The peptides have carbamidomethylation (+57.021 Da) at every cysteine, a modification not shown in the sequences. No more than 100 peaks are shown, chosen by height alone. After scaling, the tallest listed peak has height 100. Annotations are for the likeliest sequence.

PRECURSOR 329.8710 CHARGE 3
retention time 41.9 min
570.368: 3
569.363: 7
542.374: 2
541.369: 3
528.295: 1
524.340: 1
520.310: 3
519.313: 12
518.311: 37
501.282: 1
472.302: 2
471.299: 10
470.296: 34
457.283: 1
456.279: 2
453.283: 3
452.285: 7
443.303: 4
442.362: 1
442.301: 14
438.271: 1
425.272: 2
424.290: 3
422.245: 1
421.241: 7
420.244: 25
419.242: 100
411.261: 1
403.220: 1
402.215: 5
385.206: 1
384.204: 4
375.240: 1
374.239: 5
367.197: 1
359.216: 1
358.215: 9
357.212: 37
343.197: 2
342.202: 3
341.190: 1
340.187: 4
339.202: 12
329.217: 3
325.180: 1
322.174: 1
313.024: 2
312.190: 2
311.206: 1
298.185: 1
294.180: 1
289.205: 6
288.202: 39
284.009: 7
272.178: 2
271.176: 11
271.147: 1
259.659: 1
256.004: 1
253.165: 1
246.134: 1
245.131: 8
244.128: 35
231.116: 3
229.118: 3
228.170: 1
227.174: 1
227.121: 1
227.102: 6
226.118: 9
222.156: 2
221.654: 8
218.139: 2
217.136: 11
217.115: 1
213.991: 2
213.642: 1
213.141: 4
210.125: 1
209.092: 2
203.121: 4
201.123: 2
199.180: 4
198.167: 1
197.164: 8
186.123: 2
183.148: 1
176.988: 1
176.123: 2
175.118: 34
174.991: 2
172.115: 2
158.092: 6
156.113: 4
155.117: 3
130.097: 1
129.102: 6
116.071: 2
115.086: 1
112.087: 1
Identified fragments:
- y1, 175.118
- y2, 288.202
- y3, 419.242
- y3++, 210.125
- y4, 518.311
- y4++, 259.659
- b2, 244.128
- b3, 357.212
- b4, 470.296
- b5, 569.363
- y1-NH3, 158.092
- y2-NH3, 271.176
- y3-NH3, 402.215
- y4-NH3, 501.282
- b2-H2O, 226.118
- b2-NH3, 227.102
- b3-H2O, 339.202
- b3-NH3, 340.187
- b4-H2O, 452.285
- a4, 442.301
- a5, 541.369
- internal LI-CO, 199.180
- internal DL-CO, 201.123
- internal VM-CO, 203.121
- internal ML-CO, 217.136
- internal LI, 227.174
- internal DL, 229.118
- internal VM, 231.116
- internal ML, 245.131
- internal DLI, 342.202
- internal LIVM, 457.283
- Imm-R-NH3, 112.087
- y1 13C, 176.123
- internal ML-CO 13C, 218.139
- b2-H2O 13C, 227.121
- internal ML 13C, 246.134
- y2-NH3 13C, 272.178
- y2 13C, 289.205
- b3-NH3 13C, 341.190
- b3 13C, 358.215
- b3 13C2, 359.216
- y3-NH3 13C, 403.220
- y3 13C, 420.244
- a4 13C, 443.303
- b4 13C, 471.299
- b4 13C2, 472.302
- y4 13C, 519.313
- a5 13C, 542.374
- b5 13C, 570.368
Best match: KDLIVMLR
Confidence in the match: 99%
Formula: C44H82N12O11S | Explained intensity: 82% | Backbone bonds with an ion: 6 of 7 | Order not shown by the fragments: K1-D2

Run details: Sample species: Homo sapiens. Digestion enzyme: trypsin. Fragmented using HCD.